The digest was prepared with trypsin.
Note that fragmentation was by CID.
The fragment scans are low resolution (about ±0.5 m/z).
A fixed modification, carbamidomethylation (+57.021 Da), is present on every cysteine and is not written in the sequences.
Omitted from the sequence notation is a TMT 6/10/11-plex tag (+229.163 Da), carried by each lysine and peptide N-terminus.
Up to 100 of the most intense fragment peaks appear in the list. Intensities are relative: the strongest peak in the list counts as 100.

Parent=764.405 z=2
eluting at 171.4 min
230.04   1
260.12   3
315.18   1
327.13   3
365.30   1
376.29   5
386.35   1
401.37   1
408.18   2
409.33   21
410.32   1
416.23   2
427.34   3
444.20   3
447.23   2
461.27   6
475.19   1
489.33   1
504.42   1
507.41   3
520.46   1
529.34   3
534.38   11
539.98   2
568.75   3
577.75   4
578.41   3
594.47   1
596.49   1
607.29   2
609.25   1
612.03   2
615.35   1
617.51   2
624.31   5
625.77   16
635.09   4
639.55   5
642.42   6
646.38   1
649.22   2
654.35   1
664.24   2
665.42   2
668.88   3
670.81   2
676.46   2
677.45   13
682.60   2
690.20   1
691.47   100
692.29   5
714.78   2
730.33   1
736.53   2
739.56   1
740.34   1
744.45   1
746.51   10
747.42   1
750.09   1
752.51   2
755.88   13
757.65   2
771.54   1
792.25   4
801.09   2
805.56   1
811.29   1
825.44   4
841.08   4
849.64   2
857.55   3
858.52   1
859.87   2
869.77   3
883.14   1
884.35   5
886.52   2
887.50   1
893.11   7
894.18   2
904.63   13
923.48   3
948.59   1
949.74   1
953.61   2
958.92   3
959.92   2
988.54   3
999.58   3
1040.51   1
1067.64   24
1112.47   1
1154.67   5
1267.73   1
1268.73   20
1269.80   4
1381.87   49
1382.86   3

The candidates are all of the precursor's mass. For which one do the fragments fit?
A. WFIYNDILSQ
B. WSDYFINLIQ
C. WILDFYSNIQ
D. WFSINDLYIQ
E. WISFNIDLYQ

Pick C, WILDFYSNIQ. b and y ions matched: 5 for A, 6 for B, 16 for C, 5 for D and 5 for E.

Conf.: 0.99
Fragment annotation: 1381.87: b9 | 1067.64: b6 | 1268.73: b8 | 904.63: b5 | 642.42: b3 | 461.27: y4 | 1154.67: b7 | 624.31: y5 | 1269.80: b8 M+1 | 529.34: b2 | 444.20: y4-NH3 | 260.12: y2 | 999.58: y8 | 1382.86: b9 M+1 | 607.29: y5-NH3 | 416.23: b1